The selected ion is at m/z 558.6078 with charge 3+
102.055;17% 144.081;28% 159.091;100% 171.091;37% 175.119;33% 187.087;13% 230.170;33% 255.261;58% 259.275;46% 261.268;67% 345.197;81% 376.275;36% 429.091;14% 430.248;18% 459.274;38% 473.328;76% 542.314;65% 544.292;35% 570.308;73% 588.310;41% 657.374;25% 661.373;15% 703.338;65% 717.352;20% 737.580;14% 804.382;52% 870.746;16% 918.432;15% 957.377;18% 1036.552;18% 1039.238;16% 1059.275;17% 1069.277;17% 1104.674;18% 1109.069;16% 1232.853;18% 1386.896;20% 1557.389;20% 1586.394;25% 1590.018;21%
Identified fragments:
102.055: Imm-E
159.091: Imm-W
175.119: y1
230.170: tag ion
345.197: b1
542.314: a3
570.308: b3
588.310: y5
717.352: y6
804.382: y7
918.432: y8
Rank 1: (+229.16)-DPQWNSEEGNLR (prob. 0.99)
Modified residues: a TMT 6/10/11-plex tag on the N-terminus
Matched intensity: 39%
Cleavages seen: 7 of 11
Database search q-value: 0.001
Observed mass: 1672.802 Da
Order not fixed by the main ion series: P2-Q3, E8-L11

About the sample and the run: Derived from Mytilus galloprovincialis. Sample conditions: run type: fraction series; material: gills; mixed conditions: control, solvent control (acetone) and TDCPP 10 µg/L at 7 and 28 days; extract: high pH reversed-phase peptide fraction; fraction: fraction 1. Digestion protease: trypsin. Acquired on LTQ Orbitrap Elite.